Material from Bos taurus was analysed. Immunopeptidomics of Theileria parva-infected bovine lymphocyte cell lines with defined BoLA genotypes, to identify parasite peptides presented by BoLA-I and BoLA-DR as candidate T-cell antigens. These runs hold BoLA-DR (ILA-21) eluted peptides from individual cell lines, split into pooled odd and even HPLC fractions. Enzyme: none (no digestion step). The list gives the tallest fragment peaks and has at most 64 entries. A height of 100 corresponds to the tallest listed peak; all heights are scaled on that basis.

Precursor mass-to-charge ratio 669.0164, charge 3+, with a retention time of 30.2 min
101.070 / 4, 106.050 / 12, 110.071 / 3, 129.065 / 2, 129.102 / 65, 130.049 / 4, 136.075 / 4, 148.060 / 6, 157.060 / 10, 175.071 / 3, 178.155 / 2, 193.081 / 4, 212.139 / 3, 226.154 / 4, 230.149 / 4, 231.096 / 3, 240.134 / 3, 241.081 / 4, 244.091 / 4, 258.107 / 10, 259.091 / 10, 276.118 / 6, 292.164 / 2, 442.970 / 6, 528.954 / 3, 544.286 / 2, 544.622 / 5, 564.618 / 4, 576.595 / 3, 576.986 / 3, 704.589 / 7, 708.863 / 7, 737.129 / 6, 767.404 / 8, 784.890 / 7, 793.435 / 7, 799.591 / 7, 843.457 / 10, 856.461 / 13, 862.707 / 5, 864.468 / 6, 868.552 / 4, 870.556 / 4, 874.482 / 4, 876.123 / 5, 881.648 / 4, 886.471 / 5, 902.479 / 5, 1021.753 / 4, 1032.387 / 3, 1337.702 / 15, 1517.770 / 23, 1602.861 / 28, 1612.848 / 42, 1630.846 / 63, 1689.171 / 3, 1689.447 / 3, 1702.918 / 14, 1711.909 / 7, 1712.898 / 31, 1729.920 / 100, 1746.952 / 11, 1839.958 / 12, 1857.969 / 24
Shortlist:
- EEYKKEQAINRAGIVQE (confidence 0.90)
Modifications: none; Molecular formula: C86H141N25O30; Precursor mass error: -0.1 ppm; Explained intensity: 59%; Bond coverage: 6 of 16; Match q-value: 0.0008
Ion assignments:
101.070 / 4 <imm. Q>, 106.050 / 12 <?>, 110.071 / 3 <?>, 129.065 / 2 <internal AG>, 129.102 / 65 <?>, 130.049 / 4 <y1-H2O+>, 136.075 / 4 <imm. Y>, 148.060 / 6 <y1+>, 157.060 / 10 <?>, 175.071 / 3 <?>, 178.155 / 2 <?>, 193.081 / 4 <?>, 212.139 / 3 <?>, 226.154 / 4 <?>, 230.149 / 4 <?>, 231.096 / 3 <a2+>, 240.134 / 3 <?>, 241.081 / 4 <b2-H2O+>, 244.091 / 4 <?>, 258.107 / 10 <y2-H2O+>, 259.091 / 10 <b2+>, 276.118 / 6 <y2+>, 292.164 / 2 <internal YK>, 442.970 / 6 <?>, 528.954 / 3 <?>, 544.286 / 2 <?>, 544.622 / 5 <?>, 564.618 / 4 <?>, 576.595 / 3 <?>, 576.986 / 3 <?>, 704.589 / 7 <?>, 708.863 / 7 <?>, 737.129 / 6 <?>, 767.404 / 8 <?>, 784.890 / 7 <?>, 793.435 / 7 <?>, 799.591 / 7 <?>, 843.457 / 10 <?>, 856.461 / 13 <b15-H2O++>, 862.707 / 5 <?>, 864.468 / 6 <?>, 868.552 / 4 <?>, 870.556 / 4 <?>, 874.482 / 4 <?>, 876.123 / 5 <?>, 881.648 / 4 <?>, 886.471 / 5 <y8+>, 902.479 / 5 <?>, 1021.753 / 4 <?>, 1032.387 / 3 <?>, 1337.702 / 15 <?>, 1517.770 / 23 <b13+>, 1602.861 / 28 <a14+>, 1612.848 / 42 <b14-H2O+>, 1630.846 / 63 <b14+>, 1689.171 / 3 <?>, 1689.447 / 3 <?>, 1702.918 / 14 <?>, 1711.909 / 7 <b15-H2O+>, 1712.898 / 31 <b15-NH3+>, 1729.920 / 100 <b15+>, 1746.952 / 11 <y15+>, 1839.958 / 12 <b16-H2O+>, 1857.969 / 24 <b16+>